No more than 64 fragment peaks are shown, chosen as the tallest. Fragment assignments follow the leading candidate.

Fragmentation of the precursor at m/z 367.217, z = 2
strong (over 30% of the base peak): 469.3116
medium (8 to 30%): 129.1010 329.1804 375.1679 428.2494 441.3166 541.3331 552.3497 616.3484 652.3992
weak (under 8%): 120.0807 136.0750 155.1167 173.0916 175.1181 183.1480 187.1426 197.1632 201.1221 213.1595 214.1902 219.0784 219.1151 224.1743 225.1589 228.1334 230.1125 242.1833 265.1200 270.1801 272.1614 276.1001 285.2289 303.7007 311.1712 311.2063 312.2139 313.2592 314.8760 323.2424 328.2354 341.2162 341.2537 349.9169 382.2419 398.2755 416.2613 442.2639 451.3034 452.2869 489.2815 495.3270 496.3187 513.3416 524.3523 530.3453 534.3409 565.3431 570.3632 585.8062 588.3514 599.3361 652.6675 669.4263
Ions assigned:
201.12 y2-CH4SO
214.19 a2
224.17 b2-H2O
225.16 b2-NH3
228.13 VGA internal
242.18 b2
265.12 y2
270.18 IVG internal
272.16 y3-CH4SO
276.10 GAM[Oxidation] internal
313.26 a3
323.24 b3-H2O
329.18 y4-CH4SO
341.22 IVGA internal
341.25 b3
375.17 y4-H2O
398.28 b4
428.25 y5-CH4SO
441.32 a5
451.30 b5-H2O
452.29 b5-NH3
469.31 b5
541.33 y6-CH4SO
552.35 b6-CH4SO
588.35 a6
616.35 b6
Call: KIVGAM[Oxidation]V
Confidence: confident
Runners-up: n/a
Modified residues: oxidation on M6
Chemical formula: C32H60N8O9S
Theoretical neutral mass: 732.4204 Da
Share of listed intensity explained: 68%
Cleavages seen: 5 of 6
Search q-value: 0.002
Organism: Homo sapiens
Neutral mass: 732.419 Da
Residues the ladder does not order: K1-I2

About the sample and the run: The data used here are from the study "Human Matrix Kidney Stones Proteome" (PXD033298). The biological material was derived from Homo sapiens. Proteins were subjected to digestion with trypsin. The spectra were recorded on Orbitrap Fusion.